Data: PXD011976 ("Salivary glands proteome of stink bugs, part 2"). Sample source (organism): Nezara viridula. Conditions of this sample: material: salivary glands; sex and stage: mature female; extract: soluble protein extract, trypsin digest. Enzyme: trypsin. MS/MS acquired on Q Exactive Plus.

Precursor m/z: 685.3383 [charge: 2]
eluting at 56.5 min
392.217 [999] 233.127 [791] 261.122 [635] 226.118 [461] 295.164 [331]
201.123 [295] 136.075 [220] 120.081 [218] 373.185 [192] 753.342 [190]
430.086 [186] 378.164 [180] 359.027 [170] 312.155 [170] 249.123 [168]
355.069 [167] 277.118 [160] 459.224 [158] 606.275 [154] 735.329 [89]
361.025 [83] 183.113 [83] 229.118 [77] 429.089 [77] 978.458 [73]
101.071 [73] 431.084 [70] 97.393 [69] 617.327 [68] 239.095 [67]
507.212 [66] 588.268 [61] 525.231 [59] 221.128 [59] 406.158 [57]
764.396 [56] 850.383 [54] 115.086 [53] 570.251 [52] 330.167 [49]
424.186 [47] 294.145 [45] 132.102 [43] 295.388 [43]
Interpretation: EVTFEFPQPYL
How sure: medium, 65%
Other candidates: EVTFEFPQPYI (very low, 35%)
Neutral mass: 1368.662 Da
Assignments, assuming the first:
ion	m/z
imm. Q	101.071
imm. F	120.081
y1	132.102
imm. Y	136.075
a2	201.123
TF-CO internal	221.128
PQ internal	226.118
b2	229.118
PY-CO internal	233.127
TF internal	249.123
PY internal	261.122
FE internal	277.118
y2	295.164
b3-H2O	312.155
b3	330.167
FPQ internal	373.185
TFE internal	378.164
y3	392.217
FEF internal	424.186
b4-H2O	459.224
TFEF internal	525.231
b5-H2O	588.268
b5	606.275
y5	617.327
b6-H2O	735.329
b6	753.342
y6	764.396
b8	978.458